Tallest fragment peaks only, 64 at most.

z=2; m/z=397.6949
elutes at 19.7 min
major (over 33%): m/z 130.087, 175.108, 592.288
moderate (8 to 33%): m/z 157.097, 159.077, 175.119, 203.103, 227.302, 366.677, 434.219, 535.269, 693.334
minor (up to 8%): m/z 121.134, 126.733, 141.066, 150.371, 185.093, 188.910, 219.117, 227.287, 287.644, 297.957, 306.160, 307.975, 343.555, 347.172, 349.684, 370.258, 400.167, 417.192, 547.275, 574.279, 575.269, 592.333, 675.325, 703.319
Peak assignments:
175.119	y1 +R
306.160	y2 +M
434.219	y3 +Q
535.269	y4 +T
592.288	y5 +G
693.334	y6 +T
347.172	y6^2+
203.103	b2 +TT
417.192	y3-NH3
574.279	y5-H2O
287.644	y5-H2O^2+
675.325	y6-H2O
185.093	b2-H2O
175.108	a2
141.066	internal TG-H2O
159.077	internal TG
Possible peptides:
- TTGTQMR	99%
Elemental formula: C30H55N11O12S
Monoisotopic mass: 793.3752 Da
Matched intensity: 61%
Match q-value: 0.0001
Measured neutral mass: 793.375 Da
Order not shown by the fragments: none

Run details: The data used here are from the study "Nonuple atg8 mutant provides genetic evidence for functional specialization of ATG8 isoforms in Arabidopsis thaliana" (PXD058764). The sample material stems from Arabidopsis thaliana. Sample details: strain: Col-0; material: seedlings, 7-day-old; extract: streptavidin pull-down of biotinylated proteins, on-bead trypsin digest. enzyme=trypsin. Instrument used: Orbitrap Exploris 480. Fragmentation used: HCD.